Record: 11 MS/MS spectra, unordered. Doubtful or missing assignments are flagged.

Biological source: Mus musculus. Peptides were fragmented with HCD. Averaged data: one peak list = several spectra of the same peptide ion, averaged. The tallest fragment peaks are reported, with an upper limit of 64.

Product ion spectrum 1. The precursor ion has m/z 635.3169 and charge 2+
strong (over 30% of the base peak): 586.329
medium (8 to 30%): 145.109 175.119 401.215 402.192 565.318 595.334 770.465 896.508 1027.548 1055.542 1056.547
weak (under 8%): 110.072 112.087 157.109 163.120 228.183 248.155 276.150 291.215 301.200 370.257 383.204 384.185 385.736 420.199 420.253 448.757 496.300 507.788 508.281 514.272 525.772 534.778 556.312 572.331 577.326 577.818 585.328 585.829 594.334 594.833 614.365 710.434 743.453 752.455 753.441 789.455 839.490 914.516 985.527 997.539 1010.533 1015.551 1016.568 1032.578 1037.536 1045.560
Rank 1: (itraq4)-MGS(ph)PK(itraq4)PER
How sure: almost certain
Taxon: Mus musculus
Fragment annotation: immonium R-NH3 112.087, intact tag 145.109, y1-H2O 157.109, y1 175.119, a1 248.155, b1 276.150, internal PK(itraq4) 370.257, y3-H2O 383.204, y3-NH3 384.185, y5 2+ 385.736, y3 401.215, b3-H3PO4 402.192, y7-H3PO4 2+ 448.757, p-H3PO4 2+ 586.329, y5-H2O 752.455, y5-NH3 753.441, y5 770.465, y6-H3PO4 839.490, y7-H3PO4 896.508, b7-H3PO4 997.539

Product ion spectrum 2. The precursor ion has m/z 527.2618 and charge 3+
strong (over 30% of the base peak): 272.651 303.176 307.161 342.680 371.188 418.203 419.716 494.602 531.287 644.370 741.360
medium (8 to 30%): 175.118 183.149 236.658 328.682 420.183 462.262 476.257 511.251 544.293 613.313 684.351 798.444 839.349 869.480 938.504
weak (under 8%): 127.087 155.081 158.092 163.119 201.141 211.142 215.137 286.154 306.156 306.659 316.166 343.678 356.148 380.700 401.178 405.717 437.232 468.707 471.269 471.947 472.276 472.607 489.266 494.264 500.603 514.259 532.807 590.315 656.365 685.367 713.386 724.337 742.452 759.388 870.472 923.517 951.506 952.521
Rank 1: (itraq4)-RQDS(ph)AGPILDGAR
How sure: almost certain
Taxon: Mus musculus
Fragment annotation: internal GP-CO 127.087, internal GP 155.081, y1-NH3 158.092, y1 175.118, internal PI-CO 183.149, internal PI 211.142, b2 2+ 215.137, b3 2+ 272.651, y3-NH3 286.154, y3 303.176, b4-H3PO4 2+ 307.161, b5-H3PO4 2+ 342.680, b4 2+ 356.148, b6-H3PO4 2+ 371.188, y4-NH3 401.178, y4 418.203, b7-H3PO4 2+ 419.716, b6 2+ 420.183, b7 2+ 468.707, b8-H3PO4 2+ 476.257, p-H3PO4 3+ 494.602, y5-NH3 514.259, y5 531.287, b3 544.293, b10-H3PO4 2+ 590.315, b4-H3PO4 613.313, y6 644.370, b5-H3PO4 684.351, y8 798.444, b6 839.349, y9 869.480, y9 13C 870.472, y10-H3PO4 938.504, b8-H3PO4 951.506, b8-H3PO4 13C 952.521

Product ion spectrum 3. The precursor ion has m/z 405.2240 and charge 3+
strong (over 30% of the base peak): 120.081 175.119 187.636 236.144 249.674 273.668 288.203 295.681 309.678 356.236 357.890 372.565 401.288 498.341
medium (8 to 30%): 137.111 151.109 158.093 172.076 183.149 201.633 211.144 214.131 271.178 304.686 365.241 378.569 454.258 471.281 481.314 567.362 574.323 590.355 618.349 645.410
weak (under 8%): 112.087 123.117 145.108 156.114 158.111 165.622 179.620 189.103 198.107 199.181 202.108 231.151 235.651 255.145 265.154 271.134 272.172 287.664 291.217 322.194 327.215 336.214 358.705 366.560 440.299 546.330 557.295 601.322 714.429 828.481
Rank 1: (itraq4)-RTS(ph)FPLIR
How sure: highly likely
Alternatives: (itraq4)-RT(ph)SFPLIR (less likely)
Taxon: Mus musculus
Fragment annotation for the leading candidate: immonium R-NH3 112.087, immonium F 120.081, intact tag 145.108, b1 2+ 151.109, y1-NH3 158.093, y1 175.119, internal PL-CO 183.149, b2 2+ 201.633, internal PL 211.144, b3-H3PO4 2+ 236.144, y4 2+ 249.674, y2-NH3 271.178, y2 288.203, b4-H3PO4 2+ 309.678, p-H3PO4 3+ 372.565, y3 401.288, b3-H3PO4 471.281, y4-NH3 481.314, y4 498.341, b4-H3PO4 618.349, y5 645.410, y6-H3PO4 714.429, b6-H3PO4 828.481

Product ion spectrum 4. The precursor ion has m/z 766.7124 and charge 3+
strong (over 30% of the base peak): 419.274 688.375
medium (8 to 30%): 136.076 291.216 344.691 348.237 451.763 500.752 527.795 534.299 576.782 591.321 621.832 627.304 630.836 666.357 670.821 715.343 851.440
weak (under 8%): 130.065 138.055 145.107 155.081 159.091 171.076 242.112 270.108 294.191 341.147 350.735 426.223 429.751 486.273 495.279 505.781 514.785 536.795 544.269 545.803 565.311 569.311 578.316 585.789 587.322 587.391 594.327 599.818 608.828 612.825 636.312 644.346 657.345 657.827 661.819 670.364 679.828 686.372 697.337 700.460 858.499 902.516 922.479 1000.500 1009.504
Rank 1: (itraq4)-K(itraq4)TS(ph)LSDSTTSAYPGDAGK(itraq4)
How sure: more likely than not
Alternatives: (itraq4)-K(itraq4)T(ph)SLSDSTTSAYPGDAGK(itraq4) (less likely)
Taxon: Mus musculus
Fragment annotation for the leading candidate: immonium Y 136.076, intact tag 145.107, internal PG 155.081, internal PGD 270.108, y1 291.216, b3-H3PO4 2+ 294.191, internal PGDA 341.147, y6 2+ 344.691, y2 348.237, b4-H3PO4 2+ 350.735, y3 419.274, y7 2+ 426.223, b6-H3PO4 2+ 451.763, b7-H3PO4 2+ 495.279, b6 2+ 500.752, y4 534.299, b7 2+ 544.269, b8-H3PO4 2+ 545.803, b8-H2O 2+ 585.789, y5 591.321, b9-H2O 2+ 636.312, y6-H2O 670.364, b10-H2O 2+ 679.828, y6 688.375, b4-H3PO4 700.460, b11-H2O 2+ 715.343, y7 851.440, b6-H3PO4 902.516, y8 922.479, b6 1000.500, y9 1009.504

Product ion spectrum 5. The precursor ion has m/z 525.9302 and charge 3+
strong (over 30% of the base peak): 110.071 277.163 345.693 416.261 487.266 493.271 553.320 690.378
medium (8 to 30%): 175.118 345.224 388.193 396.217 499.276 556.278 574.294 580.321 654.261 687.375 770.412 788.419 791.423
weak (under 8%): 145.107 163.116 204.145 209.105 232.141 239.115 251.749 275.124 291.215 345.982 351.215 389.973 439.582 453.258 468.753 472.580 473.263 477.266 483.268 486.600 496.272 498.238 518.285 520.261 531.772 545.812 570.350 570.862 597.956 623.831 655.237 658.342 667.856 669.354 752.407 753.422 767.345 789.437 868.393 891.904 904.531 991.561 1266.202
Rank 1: (itraq4)-SSS(ph)VSLTHHAGLR
How sure: highly likely
Alternatives: (itraq4)-SS(ph)SVSLTHHAGLR (less likely)
Taxon: Mus musculus
Fragment annotation for the leading candidate: immonium H 110.071, intact tag 145.107, y1 175.118, a1 204.145, internal HA 209.105, b1 232.141, internal TH 239.115, internal HH 275.124, y5 2+ 277.163, y3 345.224, y6 2+ 345.693, b3-H3PO4 388.193, y7 2+ 396.217, y4 416.261, b4-H3PO4 487.266, p-H3PO4 3+ 493.271, y9 2+ 496.272, b9-H3PO4 2+ 531.772, y10 2+ 545.812, y5 553.320, b5-H3PO4 574.294, y11-H3PO4 2+ 580.321, y12-H3PO4 2+ 623.831, b5-H2O 654.261, b6-H3PO4 687.375, y6 690.378, b6-H2O 767.345, b7-H3PO4 788.419, y7 791.423, b7-H2O 868.393

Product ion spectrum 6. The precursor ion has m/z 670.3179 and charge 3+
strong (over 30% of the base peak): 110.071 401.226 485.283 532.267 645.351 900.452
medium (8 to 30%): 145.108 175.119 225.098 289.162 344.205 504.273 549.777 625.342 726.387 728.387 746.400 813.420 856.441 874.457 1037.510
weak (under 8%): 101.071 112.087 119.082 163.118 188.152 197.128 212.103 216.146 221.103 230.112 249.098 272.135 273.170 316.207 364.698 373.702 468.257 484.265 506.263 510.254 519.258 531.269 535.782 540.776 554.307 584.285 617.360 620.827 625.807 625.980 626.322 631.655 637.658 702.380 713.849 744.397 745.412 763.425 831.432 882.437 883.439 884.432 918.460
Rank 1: (itraq4)-AGAGMITQHSSTAS(ph)PVNR
How sure: highly likely
Taxon: Mus musculus
Fragment annotation: immonium Q 101.071, immonium H 110.071, immonium R-NH3 112.087, intact tag 145.108, y1 175.119, a1 188.152, internal PV 197.128, internal TQ-H2O 212.103, b1 216.146, internal HS 225.098, internal TQ 230.112, y2-NH3 272.135, b2 273.170, y2 289.162, a3 316.207, b3 344.205, b4 401.226, y4-NH3 468.257, y4 485.283, a5 504.273, b9 2+ 506.263, y10-H3PO4 2+ 519.258, b5 532.267, b10-H2O 2+ 540.776, b10 2+ 549.777, y5-H3PO4 554.307, b11-H2O 2+ 584.285, a6 617.360, y6-H3PO4 625.342, p-H3PO4 3+ 637.658, b6 645.351, b14-H3PO4 2+ 713.849, y7-H3PO4 726.387, b7-H2O 728.387, b7 746.400, y8-H3PO4 813.420, b8-H2O 856.441, b8 874.457, y9-H3PO4 900.452, y10-H3PO4 1037.510

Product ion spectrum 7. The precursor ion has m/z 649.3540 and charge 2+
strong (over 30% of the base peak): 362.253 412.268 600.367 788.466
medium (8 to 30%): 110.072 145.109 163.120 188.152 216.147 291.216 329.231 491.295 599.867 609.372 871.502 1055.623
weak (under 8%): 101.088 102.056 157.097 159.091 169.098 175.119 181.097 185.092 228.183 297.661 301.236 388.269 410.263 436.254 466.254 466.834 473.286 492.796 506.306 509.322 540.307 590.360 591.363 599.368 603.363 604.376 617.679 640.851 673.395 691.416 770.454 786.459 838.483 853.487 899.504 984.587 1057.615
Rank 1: (itraq4)-ALT(ph)PSIEAK(itraq4)
How sure: almost certain
Taxon: Mus musculus
Fragment annotation: immonium E 102.056, intact tag 145.109, internal PS-CO 157.097, internal PS 185.092, a1 188.152, b1 216.147, y1 291.216, a2 301.236, b2 329.231, y2 362.253, b3-H3PO4 412.268, y7-H3PO4 2+ 436.254, y3-H2O 473.286, y3 491.295, y8-H3PO4 2+ 492.796, b4-H3PO4 509.322, p-H3PO4 2+ 600.367, y4 604.376, y5-H2O 673.395, y5 691.416, y6-H2O 770.454, y6 788.466, b7-H3PO4 838.483, y7-H3PO4 871.502, y8-H3PO4 984.587

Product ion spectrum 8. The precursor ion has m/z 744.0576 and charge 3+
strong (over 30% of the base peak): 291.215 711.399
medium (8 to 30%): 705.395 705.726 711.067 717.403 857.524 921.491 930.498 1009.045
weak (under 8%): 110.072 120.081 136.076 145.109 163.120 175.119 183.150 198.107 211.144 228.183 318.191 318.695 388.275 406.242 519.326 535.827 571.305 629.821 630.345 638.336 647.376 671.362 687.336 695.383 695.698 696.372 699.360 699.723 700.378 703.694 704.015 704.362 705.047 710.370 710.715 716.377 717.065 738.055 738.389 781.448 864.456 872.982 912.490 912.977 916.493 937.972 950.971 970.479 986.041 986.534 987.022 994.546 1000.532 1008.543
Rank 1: (itraq4)-RSNS(ph)QSYIGRPIQLDK(itraq4)
How sure: about even
Alternatives: (itraq4)-RSNSQS(ph)YIGRPIQLDK(itraq4) (less likely); (itraq4)-RS(ph)NSQSYIGRPIQLDK(itraq4) (less likely)
Taxon: Mus musculus
Fragment annotation for the leading candidate: immonium Y 136.076, intact tag 145.109, internal PI-CO 183.150, internal PI 211.144, y1 291.215, y2 406.242, y3 519.326, y8 2+ 535.827, b4-H3PO4 571.305, b10-H3PO4 2+ 638.336, b5-H3PO4 699.360, p-H3PO4 3+ 711.399, p-H2O 3+ 738.055, p-NH3 3+ 738.389, y12 2+ 781.448, y6 857.524, y14-H3PO4 2+ 872.982, y15-H3PO4 2+ 916.493, b15-H3PO4 2+ 921.491, b15 2+ 970.479

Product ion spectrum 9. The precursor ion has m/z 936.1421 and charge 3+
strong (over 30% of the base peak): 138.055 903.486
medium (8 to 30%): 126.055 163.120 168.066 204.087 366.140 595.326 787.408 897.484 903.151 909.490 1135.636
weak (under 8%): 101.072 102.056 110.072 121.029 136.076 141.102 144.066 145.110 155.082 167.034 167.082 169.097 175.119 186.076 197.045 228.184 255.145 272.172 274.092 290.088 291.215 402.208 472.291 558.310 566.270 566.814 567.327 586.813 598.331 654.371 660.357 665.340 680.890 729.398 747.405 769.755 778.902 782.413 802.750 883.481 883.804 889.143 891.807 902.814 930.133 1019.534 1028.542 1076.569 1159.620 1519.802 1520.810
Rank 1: (itraq4)-AADRLPNLAS(ph)PSAEGPPRPSPGTAPR
How sure: highly likely
Taxon: Mus musculus
Fragment annotation: immonium E 102.056, internal AP-CO 141.102, intact tag 145.110, internal GP 155.082, internal AP 169.097, y1 175.119, y2-NH3 255.145, y2 272.172, b3 402.208, b4 558.310, y11 2+ 566.814, y12-NH3 2+ 586.813, y12 2+ 595.326, y6 598.331, b5-NH3 654.371, b12-H3PO4 2+ 660.357, y16-NH3 2+ 778.902, y8 782.413, y16 2+ 787.408, p-H3PO4 3+ 903.486, p-H2O 3+ 930.133, y21-H3PO4 2+ 1019.534, b10-H3PO4 1135.636, b14-H3PO4 1519.802, b14-H3PO4 13C 1520.810

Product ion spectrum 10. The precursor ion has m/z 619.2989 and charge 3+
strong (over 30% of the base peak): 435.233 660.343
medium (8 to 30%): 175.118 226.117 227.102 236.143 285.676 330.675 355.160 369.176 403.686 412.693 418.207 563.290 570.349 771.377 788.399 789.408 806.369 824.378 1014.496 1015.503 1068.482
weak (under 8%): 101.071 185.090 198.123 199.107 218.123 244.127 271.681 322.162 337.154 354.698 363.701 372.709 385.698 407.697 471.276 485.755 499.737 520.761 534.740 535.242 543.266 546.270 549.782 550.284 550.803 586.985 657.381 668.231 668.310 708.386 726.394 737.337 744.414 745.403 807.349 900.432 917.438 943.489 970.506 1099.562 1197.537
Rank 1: (itraq4)-RTS(ph)VSSPEQPQPYR
How sure: more likely than not
Alternatives: (itraq4)-RT(ph)SVSSPEQPQPYR (less likely)
Taxon: Mus musculus
Fragment annotation for the leading candidate: immonium Q 101.071, y1 175.118, internal SP 185.090, internal QP-CO 198.123, internal PE-CO 199.107, y3 2+ 218.123, internal QP 226.117, internal PE 227.102, b3-H3PO4 2+ 236.143, b4-H3PO4 2+ 285.676, y5-NH3 2+ 322.162, y5 2+ 330.675, internal PEQ-H2O 337.154, internal PEQ 355.160, b5-H2O 2+ 369.176, b6-H3PO4 2+ 372.709, b6-H2O 2+ 412.693, y3-NH3 418.207, y3 435.233, b3-H3PO4 471.276, b8-H3PO4 2+ 485.755, b8 2+ 534.740, b8 2+ 13C 535.242, y4-NH3 546.270, b9-H3PO4 2+ 549.782, b9-H3PO4 2+ 13C 550.284, y4 563.290, b4-H3PO4 570.349, b5-H3PO4 657.381, y5 660.343, b5-H2O 737.337, b6-H3PO4 744.414, y6-NH3 771.377, y6 788.399, b6-H2O 824.378, y7 917.438, b8-H3PO4 970.506, y8 1014.496, y8 13C 1015.503, b8 1068.482

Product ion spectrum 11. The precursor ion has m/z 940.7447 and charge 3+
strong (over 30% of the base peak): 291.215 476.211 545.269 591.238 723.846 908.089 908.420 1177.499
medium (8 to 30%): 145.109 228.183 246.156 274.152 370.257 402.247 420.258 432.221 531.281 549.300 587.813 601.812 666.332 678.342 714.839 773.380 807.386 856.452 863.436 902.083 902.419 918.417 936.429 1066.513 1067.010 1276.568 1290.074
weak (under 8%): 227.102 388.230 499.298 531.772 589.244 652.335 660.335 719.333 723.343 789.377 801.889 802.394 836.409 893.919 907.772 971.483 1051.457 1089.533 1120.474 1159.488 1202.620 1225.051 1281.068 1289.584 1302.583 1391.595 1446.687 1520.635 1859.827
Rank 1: (itraq4)-ESDDK(itraq4)PEIEDVGS(ph)DEEEEEK(itraq4)
How sure: almost certain
Taxon: Mus musculus
Fragment annotation: intact tag 145.109, internal PE 227.102, a1 246.156, b1 274.152, y1 291.215, internal K(itraq4)P 370.257, internal DK(itraq4) 388.230, y2-H2O 402.247, y2 420.258, b5 2+ 432.221, b3 476.211, internal K(itraq4)PE 499.298, b7 2+ 545.269, y3 549.300, b4 591.238, b8 2+ 601.812, y4-H2O 660.335, b9 2+ 666.332, y4 678.342, b10-H2O 2+ 714.839, b10 2+ 723.846, b11 2+ 773.380, y5-H2O 789.377, b12 2+ 801.889, b12 2+ 13C 802.394, y5 807.386, b13-H3PO4 2+ 836.409, b5 863.436, b14-H3PO4 2+ 893.919, p-H3PO4 3+ 908.089, p-H3PO4 3+ 13C 908.420, y6-H2O 918.417, y6 936.429, y7 1051.457, y16-H3PO4 2+ 1066.513, y16-H3PO4 2+ 13C 1067.010, b7 1089.533, y8-H3PO4 1120.474, y9-H3PO4 1177.499, b8 1202.620, y19-H3PO4 2+ 1225.051, y10-H3PO4 1276.568, y11-H3PO4 1391.595, b10 1446.687, y12-H3PO4 1520.635, y15-H3PO4 1859.827